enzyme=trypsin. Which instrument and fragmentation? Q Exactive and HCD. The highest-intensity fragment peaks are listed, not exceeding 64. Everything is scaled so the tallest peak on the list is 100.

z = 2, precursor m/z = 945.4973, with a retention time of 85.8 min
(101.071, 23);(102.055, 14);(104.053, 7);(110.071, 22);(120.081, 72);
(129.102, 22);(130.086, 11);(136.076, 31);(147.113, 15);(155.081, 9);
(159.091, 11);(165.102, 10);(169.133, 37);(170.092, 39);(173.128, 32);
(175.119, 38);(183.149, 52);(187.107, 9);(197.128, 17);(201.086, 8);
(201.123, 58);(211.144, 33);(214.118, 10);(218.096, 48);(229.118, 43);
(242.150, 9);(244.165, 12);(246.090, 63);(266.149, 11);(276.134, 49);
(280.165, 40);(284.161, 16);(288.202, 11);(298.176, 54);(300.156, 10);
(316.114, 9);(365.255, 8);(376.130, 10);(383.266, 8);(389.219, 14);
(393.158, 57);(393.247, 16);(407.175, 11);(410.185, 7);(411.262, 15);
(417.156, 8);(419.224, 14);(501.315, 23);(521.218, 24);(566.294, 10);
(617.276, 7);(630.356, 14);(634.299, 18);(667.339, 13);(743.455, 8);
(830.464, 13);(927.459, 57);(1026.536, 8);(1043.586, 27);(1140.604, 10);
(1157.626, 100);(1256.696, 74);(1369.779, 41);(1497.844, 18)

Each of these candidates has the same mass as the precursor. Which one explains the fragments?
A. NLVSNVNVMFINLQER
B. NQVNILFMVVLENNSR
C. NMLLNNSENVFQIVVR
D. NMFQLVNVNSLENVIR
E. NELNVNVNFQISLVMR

D, i.e. NMFQLVNVNSLENVIR. Matched b and y fragment ions: 1 for A, 1 for B, 2 for C, 14 for D and 1 for E.

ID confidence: almost certain
Identified fragments:
101.071 → Q immonium
102.055 → E immonium
104.053 → M immonium
120.081 → F immonium
173.128 → internal-SL-28
175.119 → y1
201.123 → internal-SL
214.118 → internal-VN
218.096 → a2
242.150 → internal-QL
246.090 → b2
276.134 → internal-FQ
288.202 → y2
376.130 → b3-17
389.219 → internal-FQL
393.158 → b3
407.175 → internal-MFQ
501.315 → y4
521.218 → b4
617.276 → b5-17
630.356 → y5
634.299 → b5
830.464 → y7
1043.586 → y9
1140.604 → y10-17
1157.626 → y10
1256.696 → y11
1369.779 → y12
1497.844 → y13